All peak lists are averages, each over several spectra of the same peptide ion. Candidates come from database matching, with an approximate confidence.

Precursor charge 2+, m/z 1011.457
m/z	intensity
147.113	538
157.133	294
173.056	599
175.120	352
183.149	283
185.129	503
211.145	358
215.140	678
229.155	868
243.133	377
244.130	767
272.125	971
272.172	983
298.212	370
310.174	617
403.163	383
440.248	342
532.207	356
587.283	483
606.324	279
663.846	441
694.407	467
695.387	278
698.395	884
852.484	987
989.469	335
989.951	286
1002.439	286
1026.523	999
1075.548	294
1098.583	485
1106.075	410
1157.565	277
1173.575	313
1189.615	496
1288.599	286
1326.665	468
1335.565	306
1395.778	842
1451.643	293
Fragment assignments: y1 at 147.11; y2 at 310.17; y4 at 587.28; precursor-H2O++ at 1002.44
Top candidate: EVMEY[+44.9851]HNFQLVNYYK (possible, 60%)

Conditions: This one is from Escherichia coli. For these spectra the fragmentation method was HCD.